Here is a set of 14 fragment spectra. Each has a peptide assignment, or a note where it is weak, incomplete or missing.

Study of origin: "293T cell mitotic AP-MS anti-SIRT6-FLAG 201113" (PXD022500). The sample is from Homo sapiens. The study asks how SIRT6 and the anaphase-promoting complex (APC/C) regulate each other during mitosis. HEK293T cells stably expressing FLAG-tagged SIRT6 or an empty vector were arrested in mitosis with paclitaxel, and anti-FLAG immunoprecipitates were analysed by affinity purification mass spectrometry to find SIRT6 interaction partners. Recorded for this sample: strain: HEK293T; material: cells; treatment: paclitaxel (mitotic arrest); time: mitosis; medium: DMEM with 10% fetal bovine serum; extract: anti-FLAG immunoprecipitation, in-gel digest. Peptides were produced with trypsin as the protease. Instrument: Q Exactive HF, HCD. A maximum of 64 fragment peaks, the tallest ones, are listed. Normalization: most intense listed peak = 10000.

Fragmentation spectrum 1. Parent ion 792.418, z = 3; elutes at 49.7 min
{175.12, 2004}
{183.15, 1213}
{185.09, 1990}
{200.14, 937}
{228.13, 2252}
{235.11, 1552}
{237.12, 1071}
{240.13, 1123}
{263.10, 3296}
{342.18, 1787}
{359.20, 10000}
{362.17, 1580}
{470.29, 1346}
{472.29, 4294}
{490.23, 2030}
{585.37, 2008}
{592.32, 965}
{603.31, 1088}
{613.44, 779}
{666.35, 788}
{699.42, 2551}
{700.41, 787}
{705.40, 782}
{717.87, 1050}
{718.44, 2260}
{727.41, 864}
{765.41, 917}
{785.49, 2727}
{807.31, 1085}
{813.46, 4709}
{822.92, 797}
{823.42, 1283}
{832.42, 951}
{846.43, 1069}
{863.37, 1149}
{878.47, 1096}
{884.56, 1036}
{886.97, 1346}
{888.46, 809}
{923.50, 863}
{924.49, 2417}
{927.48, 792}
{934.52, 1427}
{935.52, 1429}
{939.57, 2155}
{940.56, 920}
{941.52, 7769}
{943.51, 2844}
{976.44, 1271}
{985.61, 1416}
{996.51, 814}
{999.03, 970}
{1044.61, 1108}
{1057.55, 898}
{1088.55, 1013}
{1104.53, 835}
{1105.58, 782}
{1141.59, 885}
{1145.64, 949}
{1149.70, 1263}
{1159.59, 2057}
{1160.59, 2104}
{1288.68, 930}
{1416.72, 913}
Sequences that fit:
1. FDVQLKDLEKW[Dioxidation]QNNLLPSR | 0.90
Elemental formula: C106H167N29O33 | Matched intensity: 66%
Labelled peaks: 359.20 -> y3; 941.52 -> y8; 813.46 -> y7; 472.29 -> y4; 263.10 -> b2; 943.51 -> y15++; 699.42 -> y6; 924.49 -> y8-NH3; 228.13 -> y4-NH3++; 1160.59 -> y9 isotope; 1159.59 -> y9; 490.23 -> b4; 585.37 -> y5; 175.12 -> y1; 185.09 -> int(PS); 342.18 -> y3-NH3; 362.17 -> b3; 235.11 -> a2; 886.97 -> y14++; 823.42 -> y13++ isotope; 603.31 -> b5; 846.43 -> b7; 717.87 -> b11++; 1088.55 -> b9; 999.03 -> y16-NH3++; 765.41 -> y12++; 1416.72 -> y11; 1057.55 -> b17++; 1141.59 -> y9-H2O; 923.50 -> y8-H2O; 822.92 -> y13++; 1105.58 -> y18-H2O++

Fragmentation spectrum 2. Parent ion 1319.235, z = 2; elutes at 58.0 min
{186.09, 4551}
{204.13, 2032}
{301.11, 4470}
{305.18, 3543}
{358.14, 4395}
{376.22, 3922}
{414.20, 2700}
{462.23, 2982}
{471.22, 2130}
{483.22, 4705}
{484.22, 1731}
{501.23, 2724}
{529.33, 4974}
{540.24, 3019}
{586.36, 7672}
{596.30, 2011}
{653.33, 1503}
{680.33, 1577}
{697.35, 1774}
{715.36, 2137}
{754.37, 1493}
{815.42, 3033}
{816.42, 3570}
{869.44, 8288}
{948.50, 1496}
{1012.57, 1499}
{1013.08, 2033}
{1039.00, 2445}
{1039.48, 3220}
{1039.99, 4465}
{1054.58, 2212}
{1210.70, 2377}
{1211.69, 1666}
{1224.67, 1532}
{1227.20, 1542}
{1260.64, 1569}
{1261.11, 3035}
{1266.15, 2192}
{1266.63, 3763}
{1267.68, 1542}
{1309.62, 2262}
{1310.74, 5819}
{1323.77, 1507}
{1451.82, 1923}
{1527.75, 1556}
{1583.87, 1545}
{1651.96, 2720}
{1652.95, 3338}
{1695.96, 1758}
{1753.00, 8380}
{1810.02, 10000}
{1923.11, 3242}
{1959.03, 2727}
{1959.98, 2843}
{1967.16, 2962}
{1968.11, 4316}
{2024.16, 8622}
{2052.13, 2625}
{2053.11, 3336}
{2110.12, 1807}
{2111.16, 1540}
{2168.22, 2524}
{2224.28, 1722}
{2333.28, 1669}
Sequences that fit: none found

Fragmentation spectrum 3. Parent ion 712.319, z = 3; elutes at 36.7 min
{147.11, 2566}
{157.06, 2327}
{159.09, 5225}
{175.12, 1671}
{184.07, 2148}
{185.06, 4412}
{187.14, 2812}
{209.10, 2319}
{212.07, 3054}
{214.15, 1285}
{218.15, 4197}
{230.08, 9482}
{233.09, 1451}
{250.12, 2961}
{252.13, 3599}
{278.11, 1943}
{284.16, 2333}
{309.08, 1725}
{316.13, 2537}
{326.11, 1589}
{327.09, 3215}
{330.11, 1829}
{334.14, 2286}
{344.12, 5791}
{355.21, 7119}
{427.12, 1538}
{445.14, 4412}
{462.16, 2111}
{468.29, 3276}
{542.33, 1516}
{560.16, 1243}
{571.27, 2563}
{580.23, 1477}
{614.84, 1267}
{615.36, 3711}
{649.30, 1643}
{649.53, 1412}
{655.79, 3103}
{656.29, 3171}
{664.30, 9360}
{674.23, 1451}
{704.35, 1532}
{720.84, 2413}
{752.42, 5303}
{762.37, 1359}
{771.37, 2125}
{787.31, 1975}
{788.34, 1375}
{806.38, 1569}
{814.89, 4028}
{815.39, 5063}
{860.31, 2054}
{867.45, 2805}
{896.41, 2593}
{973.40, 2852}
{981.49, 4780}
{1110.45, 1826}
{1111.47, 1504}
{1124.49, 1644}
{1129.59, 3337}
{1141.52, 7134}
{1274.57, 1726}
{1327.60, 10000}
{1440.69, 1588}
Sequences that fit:
1. NN[Deamidated]NYSTIWC[Carbamidomethyl]NDHFIHAK | 0.60
2. N[Deamidated]NNYSTIWC[Carbamidomethyl]NDHFIHAK | 0.30
3. NNN[Deamidated]YSTIWC[Carbamidomethyl]NDHFIHAK | 0.05
Labelled peaks, taking the likeliest candidate: 1327.60 -> y10; 230.08 -> b2; 664.30 -> y10++; 1141.52 -> y9; 355.21 -> y3; 344.12 -> b3; 752.42 -> y6; 159.09 -> Imm-W; 815.39 -> y13++ isotope; 981.49 -> y8; 218.15 -> y2; 814.89 -> y13++; 615.36 -> y5; 468.29 -> y4; 327.09 -> b3-NH3; 656.29 -> y10-NH3++ isotope; 655.79 -> y10-NH3++; 212.07 -> b2-H2O; 250.12 -> int(NY-CO); 867.45 -> y7; 896.41 -> y14++; 147.11 -> y1; 571.27 -> y9++; 316.13 -> a3; 720.84 -> y11++; 209.10 -> int(HA); 771.37 -> y12++; 278.11 -> int(NY); 1124.49 -> y9-NH3; 326.11 -> b3-H2O; 1440.69 -> y11; 806.38 -> y13-NH3++; 762.37 -> y12-H2O++

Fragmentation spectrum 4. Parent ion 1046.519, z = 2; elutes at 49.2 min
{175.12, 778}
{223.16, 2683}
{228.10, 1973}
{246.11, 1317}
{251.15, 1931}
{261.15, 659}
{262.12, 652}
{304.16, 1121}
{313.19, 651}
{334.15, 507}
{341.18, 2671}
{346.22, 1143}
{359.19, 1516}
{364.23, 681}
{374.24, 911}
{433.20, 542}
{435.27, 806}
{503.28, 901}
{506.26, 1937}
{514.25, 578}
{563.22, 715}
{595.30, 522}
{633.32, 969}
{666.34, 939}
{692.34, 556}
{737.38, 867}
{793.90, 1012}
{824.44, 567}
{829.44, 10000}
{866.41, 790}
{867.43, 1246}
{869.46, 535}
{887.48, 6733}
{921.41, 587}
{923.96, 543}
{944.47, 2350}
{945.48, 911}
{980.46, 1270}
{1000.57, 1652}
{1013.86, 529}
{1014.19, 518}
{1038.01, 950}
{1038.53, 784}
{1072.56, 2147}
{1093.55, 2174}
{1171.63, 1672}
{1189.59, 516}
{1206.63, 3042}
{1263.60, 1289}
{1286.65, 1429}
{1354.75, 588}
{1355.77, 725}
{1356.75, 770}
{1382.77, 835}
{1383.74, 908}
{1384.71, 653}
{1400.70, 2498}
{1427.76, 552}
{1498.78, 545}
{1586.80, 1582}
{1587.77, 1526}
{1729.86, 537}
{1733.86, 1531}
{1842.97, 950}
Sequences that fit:
1. [Carbamidomethyl]-TSIFWNDVKDPVSIEER | 0.70
2. anything else | 0.30
Labelled peaks: 829.44 -> y7; 341.18 -> b3-H2O; 1400.70 -> y12; 944.47 -> y8; 1072.56 -> y9; 228.10 -> b2-H2O; 506.26 -> b4; 1171.63 -> y10; 1733.86 -> y14; 359.19 -> b3; 1286.65 -> y11; 246.11 -> b2; 1263.60 -> b10; 867.43 -> y14++; 304.16 -> y2; 793.90 -> y13++; 633.32 -> y5; 1038.01 -> prec-NH3++; 175.12 -> y1; 563.22 -> int(FWND); 921.41 -> b7; 692.34 -> b5; 923.96 -> y15++; 433.20 -> y3; 334.15 -> int(FW)

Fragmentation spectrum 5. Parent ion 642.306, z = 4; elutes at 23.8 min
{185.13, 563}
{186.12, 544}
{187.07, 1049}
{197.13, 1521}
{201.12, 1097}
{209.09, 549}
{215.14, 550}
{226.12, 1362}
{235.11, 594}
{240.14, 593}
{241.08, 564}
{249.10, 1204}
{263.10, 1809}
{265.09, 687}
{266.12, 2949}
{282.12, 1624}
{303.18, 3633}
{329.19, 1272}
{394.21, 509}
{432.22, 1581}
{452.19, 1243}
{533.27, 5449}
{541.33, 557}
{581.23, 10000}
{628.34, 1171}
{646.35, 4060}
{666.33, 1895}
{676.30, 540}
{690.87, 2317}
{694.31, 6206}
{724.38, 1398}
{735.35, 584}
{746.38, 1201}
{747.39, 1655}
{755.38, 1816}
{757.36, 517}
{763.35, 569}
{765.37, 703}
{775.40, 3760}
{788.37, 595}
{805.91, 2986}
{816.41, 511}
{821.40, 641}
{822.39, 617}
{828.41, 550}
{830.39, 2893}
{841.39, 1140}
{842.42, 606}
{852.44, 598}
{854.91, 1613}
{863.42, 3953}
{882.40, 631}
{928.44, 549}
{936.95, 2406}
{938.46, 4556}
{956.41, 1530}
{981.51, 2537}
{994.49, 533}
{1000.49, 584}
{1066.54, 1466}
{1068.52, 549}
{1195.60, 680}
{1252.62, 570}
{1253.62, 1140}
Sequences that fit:
1. HQEGEIFDTEK[Carbamidomethyl]EKYEITEQR | 0.40
2. HQEGEIFDTEKE[Carbamidomethyl]KYEITEQR | 0.25
3. HQEGEIFDTEKEK[Carbamidomethyl]YEITEQR | 0.10
4. anything else | 0.25
Labelled peaks, taking the likeliest candidate: 581.23 -> b5; 694.31 -> b6; 533.27 -> y4; 938.46 -> y7; 646.35 -> y5; 863.42 -> y13++; 775.40 -> y6; 303.18 -> y2; 805.91 -> y12++; 266.12 -> b2; 936.95 -> y14++; 690.87 -> y10++; 755.38 -> y11++; 263.10 -> int(FD); 854.91 -> y13-NH3++; 432.22 -> y3; 956.41 -> b8; 197.13 -> int(IT-H2O); 1066.54 -> y8; 452.19 -> b4; 249.10 -> b2-NH3; 746.38 -> y11-H2O++; 628.34 -> y5-H2O; 841.39 -> b7; 187.07 -> int(EG); 1195.60 -> y9; 235.11 -> int(FD-CO); 215.14 -> int(IT); 928.44 -> y14-NH3++; 676.30 -> b6-H2O

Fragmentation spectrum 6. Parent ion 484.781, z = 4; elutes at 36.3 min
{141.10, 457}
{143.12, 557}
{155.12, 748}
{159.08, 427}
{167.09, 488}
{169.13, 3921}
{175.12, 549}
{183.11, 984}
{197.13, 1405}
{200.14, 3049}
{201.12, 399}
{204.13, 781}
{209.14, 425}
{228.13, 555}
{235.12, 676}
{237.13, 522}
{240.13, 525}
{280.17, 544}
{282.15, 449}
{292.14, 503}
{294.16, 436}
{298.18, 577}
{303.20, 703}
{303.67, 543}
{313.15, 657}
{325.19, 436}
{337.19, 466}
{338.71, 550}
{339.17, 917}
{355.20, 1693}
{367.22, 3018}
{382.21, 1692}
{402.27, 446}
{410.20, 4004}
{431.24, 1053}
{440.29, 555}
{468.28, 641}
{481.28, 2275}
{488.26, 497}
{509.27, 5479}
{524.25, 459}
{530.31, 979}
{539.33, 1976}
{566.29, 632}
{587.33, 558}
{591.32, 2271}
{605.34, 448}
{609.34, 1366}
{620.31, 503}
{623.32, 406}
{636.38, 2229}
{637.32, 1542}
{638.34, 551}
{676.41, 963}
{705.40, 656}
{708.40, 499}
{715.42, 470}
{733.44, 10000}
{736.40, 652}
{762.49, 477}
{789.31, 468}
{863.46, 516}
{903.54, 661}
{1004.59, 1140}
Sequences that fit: no peptide assigned

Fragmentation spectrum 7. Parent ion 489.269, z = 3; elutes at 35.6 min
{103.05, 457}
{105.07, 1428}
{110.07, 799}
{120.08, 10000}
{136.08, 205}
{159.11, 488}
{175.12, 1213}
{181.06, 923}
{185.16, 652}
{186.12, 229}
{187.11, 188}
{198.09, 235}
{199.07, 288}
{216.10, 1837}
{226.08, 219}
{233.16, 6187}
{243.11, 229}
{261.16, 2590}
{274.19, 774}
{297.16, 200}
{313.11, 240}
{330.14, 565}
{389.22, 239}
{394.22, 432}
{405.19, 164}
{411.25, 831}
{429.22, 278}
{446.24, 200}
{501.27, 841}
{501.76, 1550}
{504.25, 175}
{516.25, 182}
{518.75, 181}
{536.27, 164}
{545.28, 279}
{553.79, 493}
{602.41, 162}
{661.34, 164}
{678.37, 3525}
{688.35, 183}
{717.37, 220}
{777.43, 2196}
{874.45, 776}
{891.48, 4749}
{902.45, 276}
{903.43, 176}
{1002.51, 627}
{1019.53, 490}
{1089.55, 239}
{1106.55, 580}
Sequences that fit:
1. FLVSQNVD[Dehydrated]GLHVR | 0.85
2. anything else | 0.15
Elemental formula: C66H104N20O18 | Matched intensity: 85%
Labelled peaks: 120.08 -> Imm-F; 233.16 -> a2; 891.48 -> y8; 678.37 -> y6; 261.16 -> b2; 777.43 -> y7; 216.10 -> int(SQ); 501.76 -> y9-NH3++; 175.12 -> y1; 501.27 -> y9-H2O++; 411.25 -> y3; 110.07 -> Imm-H; 874.45 -> y8-NH3; 274.19 -> y2; 1002.51 -> y9-NH3; 330.14 -> int(SQN); 553.79 -> y10++; 1019.53 -> y9; 159.11 -> int(VS-CO); 394.22 -> y3-NH3; 545.28 -> y10-NH3++; 1089.55 -> y10-NH3; 389.22 -> y7++; 198.09 -> int(SQ-H2O); 243.11 -> int(QN); 446.24 -> y8++; 187.11 -> int(VS); 405.19 -> int(D[Dehydrated]GLH); 661.34 -> y6-NH3

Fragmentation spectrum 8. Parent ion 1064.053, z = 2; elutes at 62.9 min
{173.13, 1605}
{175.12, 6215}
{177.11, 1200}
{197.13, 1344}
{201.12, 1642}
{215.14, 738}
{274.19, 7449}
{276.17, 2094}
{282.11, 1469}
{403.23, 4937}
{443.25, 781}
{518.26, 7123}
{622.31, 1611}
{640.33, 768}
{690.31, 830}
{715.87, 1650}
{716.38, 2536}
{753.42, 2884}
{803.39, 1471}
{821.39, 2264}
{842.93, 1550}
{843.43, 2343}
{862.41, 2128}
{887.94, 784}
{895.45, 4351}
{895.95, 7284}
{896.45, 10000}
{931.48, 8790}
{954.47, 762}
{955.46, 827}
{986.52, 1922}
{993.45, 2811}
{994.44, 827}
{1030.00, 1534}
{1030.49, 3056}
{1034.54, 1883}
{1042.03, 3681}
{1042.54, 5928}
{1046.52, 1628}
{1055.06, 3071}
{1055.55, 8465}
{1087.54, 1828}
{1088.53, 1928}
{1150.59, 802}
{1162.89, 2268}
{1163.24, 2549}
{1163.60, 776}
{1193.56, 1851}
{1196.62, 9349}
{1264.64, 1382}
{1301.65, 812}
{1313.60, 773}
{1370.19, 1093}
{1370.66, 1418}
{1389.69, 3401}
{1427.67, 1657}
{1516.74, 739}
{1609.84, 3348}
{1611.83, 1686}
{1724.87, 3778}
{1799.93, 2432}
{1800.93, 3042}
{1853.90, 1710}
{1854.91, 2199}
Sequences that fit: none found

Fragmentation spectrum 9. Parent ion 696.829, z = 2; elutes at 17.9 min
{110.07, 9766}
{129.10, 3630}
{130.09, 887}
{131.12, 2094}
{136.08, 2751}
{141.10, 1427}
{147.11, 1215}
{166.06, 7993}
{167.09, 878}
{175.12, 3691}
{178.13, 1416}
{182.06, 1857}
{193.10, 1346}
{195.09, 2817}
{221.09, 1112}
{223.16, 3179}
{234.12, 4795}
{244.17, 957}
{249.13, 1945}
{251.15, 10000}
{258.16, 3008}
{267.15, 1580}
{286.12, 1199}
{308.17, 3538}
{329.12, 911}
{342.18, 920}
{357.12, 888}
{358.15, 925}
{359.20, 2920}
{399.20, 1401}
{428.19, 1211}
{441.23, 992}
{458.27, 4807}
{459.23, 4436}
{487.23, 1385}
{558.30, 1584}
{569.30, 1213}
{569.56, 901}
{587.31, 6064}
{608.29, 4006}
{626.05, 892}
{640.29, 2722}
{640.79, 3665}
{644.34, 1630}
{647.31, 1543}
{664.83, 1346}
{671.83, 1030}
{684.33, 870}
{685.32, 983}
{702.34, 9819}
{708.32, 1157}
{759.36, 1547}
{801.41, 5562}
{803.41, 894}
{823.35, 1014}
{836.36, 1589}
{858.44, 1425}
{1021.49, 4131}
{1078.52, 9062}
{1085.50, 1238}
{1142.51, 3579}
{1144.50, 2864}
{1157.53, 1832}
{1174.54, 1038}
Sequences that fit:
1. IHGYVDE[Carbamidomethyl]VM[Oxidation]TR | 0.35
2. anything else | 0.65
Labelled peaks: 251.15 -> b2; 110.07 -> Imm-H; 1078.52 -> y9-CH4SO; 458.27 -> y4-CH4SO; 1021.49 -> y8-CH4SO; 608.29 -> y10-CH4SO++; 175.12 -> y1; 640.79 -> y10++ isotope; 1142.51 -> y9; 308.17 -> b3; 223.16 -> a2; 258.16 -> y2-H2O; 359.20 -> y3-CH4SO; 136.08 -> Imm-Y; 640.29 -> y10++; 644.34 -> y5-CH4SO; 759.36 -> y6-CH4SO; 664.83 -> prec-CH4SO++; 1085.50 -> y8; 708.32 -> y5; 823.35 -> y6; 685.32 -> b6; 358.15 -> int(HGY)

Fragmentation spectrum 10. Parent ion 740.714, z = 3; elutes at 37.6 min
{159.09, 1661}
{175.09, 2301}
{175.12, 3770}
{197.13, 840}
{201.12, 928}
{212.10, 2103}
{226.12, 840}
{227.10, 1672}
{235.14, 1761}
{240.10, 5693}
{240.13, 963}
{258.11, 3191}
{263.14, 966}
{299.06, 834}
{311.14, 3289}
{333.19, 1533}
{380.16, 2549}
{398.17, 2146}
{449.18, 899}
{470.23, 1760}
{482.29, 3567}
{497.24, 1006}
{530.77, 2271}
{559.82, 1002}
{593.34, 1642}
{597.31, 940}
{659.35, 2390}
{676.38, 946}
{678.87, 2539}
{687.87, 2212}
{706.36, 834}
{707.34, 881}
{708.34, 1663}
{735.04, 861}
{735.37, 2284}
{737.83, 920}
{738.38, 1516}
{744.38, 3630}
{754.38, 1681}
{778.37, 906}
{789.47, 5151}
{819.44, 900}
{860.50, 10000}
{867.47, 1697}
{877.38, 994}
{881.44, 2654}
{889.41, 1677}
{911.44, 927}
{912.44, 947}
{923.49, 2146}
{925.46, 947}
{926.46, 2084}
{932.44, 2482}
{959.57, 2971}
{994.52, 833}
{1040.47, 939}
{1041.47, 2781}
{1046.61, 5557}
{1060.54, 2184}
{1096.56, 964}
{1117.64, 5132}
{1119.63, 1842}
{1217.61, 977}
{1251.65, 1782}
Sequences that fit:
1. [Carbamidomethyl]-RPENSLLEETLHFDHAVR | 0.25
2. RPE[Carbamidomethyl]NSLLEETLHFDHAVR | 0.05
3. anything else | 0.70
Labelled peaks, taking the likeliest candidate: 175.12 -> y1; 744.38 -> y6; 482.29 -> y4; 881.44 -> y7; 212.10 -> b3-NH3++; 867.47 -> b7; 754.38 -> b6; 597.31 -> y5; 735.04 -> prec-NH3+++; 994.52 -> y8

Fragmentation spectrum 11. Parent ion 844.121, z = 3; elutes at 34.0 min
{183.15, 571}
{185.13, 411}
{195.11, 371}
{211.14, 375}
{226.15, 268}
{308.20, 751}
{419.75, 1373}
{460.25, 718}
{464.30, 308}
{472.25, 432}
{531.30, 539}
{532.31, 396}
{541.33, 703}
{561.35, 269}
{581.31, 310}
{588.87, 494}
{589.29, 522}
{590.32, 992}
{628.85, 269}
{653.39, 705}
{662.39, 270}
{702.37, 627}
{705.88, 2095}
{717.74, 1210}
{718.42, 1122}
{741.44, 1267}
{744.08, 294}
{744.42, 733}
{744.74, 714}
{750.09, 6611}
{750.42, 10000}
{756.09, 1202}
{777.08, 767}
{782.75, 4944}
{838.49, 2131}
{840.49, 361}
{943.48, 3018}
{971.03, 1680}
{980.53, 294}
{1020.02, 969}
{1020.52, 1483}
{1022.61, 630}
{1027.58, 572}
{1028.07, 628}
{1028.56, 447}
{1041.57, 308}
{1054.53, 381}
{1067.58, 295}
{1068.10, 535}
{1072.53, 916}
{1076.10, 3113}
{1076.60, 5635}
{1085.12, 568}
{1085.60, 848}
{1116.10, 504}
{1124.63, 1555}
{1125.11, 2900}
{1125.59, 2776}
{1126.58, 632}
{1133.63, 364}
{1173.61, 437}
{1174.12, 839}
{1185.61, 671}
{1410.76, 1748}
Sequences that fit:
1. ALPPLPRPPT[Phospho]PKLEPKEESPTR | 0.85
2. anything else | 0.15
Elemental formula: C111H185N30O35P | Matched intensity: 40%
Labelled peaks: 1076.60 -> y19-H3PO4++ isotope; 782.75 -> y20+++; 1076.10 -> y19-H3PO4++; 943.48 -> y8; 705.88 -> y12++; 1410.76 -> y12; 971.03 -> y17-H3PO4++; 1124.63 -> y20-H3PO4++; 1020.52 -> y17++ isotope; 1020.02 -> y17++; 1072.53 -> y9; 308.20 -> int(LPP); 460.25 -> y4; 1185.61 -> y10; 1022.61 -> b10-H3PO4; 589.29 -> y5; 1173.61 -> y20++; 472.25 -> y8++; 185.13 -> b2; 464.30 -> int(PLPR); 561.35 -> int(PPLPR)

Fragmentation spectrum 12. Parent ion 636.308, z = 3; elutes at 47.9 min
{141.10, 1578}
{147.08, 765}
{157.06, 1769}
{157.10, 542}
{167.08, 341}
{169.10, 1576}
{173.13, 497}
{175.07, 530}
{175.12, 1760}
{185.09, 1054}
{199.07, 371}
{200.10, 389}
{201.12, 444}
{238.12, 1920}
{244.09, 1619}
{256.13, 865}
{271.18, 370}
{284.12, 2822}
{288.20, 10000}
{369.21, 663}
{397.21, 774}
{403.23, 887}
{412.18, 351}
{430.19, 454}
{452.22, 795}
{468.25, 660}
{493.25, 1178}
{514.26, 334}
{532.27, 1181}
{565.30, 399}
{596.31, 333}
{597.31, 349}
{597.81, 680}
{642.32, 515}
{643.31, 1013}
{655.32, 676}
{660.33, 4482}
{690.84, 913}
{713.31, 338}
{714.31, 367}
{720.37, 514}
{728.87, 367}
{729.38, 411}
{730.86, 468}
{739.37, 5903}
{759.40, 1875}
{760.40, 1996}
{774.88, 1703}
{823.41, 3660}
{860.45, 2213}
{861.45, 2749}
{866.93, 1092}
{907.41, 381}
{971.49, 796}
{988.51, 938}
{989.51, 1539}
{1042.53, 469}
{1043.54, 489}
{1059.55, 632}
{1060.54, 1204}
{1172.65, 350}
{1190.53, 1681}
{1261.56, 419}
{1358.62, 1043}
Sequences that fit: unassigned

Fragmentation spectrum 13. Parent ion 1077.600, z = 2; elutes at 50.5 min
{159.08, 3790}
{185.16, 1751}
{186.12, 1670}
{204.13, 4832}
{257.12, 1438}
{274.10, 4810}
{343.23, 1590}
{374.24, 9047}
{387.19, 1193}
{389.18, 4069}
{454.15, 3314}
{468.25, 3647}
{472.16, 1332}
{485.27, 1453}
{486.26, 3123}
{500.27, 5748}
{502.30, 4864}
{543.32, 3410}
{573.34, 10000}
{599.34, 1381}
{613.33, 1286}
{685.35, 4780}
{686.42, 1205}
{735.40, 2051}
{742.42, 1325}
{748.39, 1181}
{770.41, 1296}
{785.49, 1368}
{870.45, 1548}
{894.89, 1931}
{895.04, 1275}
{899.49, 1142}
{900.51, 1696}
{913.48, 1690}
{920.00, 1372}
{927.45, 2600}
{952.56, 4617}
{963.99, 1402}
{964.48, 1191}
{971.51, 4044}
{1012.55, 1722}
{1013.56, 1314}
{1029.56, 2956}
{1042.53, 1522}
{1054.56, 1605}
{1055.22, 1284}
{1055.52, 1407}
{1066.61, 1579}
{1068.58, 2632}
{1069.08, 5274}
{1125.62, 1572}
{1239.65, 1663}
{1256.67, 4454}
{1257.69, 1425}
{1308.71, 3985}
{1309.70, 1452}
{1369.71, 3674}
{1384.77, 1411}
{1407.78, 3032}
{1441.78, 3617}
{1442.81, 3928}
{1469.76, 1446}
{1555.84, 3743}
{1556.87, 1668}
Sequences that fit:
1. [Carbamidomethyl]-VISELNGKNIEDVIAQGIGK | 0.35
2. VISE[Carbamidomethyl]LNGKNIEDVIAQGIGK | 0.30
3. anything else | 0.35
Labelled peaks, taking the likeliest candidate: 573.34 -> y6; 374.24 -> y4; 1069.08 -> prec-NH3++; 502.30 -> y5; 204.13 -> y2; 685.35 -> b12++; 1256.67 -> y12; 1555.84 -> y15; 1369.71 -> b12; 468.25 -> b4-H2O; 1441.78 -> y14; 486.26 -> b4; 1029.56 -> y10; 1068.58 -> prec-H2O++; 1012.55 -> b9; 900.51 -> y9; 186.12 -> y2-H2O; 1239.65 -> y12-NH3; 1125.62 -> b10; 485.27 -> y5-NH3; 257.12 -> int(AQG); 1384.77 -> y13; 599.34 -> b5; 785.49 -> y8; 770.41 -> b7; 686.42 -> y7; 899.49 -> y17++

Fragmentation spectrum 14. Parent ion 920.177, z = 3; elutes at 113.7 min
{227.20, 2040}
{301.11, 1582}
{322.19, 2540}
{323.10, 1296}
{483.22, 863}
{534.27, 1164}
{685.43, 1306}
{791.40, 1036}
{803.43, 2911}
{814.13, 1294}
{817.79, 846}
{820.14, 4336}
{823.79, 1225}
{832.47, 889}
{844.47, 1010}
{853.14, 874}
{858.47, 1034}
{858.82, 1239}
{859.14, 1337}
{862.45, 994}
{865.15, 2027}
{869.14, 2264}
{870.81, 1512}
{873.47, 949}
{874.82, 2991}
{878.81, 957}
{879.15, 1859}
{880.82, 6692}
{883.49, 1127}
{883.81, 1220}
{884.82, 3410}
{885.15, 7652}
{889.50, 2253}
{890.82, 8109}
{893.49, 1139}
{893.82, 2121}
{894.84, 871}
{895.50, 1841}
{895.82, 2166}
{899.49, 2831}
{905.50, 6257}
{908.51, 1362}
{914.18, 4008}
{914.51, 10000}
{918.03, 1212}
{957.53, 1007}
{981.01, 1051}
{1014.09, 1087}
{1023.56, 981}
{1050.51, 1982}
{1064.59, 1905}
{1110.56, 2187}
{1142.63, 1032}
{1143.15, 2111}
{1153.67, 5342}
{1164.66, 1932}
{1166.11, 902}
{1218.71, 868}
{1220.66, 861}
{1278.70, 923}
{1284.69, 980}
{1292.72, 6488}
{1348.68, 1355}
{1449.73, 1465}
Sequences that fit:
1. NADLSITLGTSLQIRPSGNLPLATKR, carrying a sodium ion in place of a proton (+21.982 Da) at an undetermined site | 0.40
2. anything else | 0.60
Labelled peaks: 914.51 -> prec-NH3+++; 1153.67 -> y11; 914.18 -> prec-H2O+++; 803.43 -> b15++; 685.43 -> y6; 323.10 -> b3; 918.03 -> y17-NH3++; 981.01 -> b19++; 1278.70 -> y24-NH3++; 1218.71 -> y23++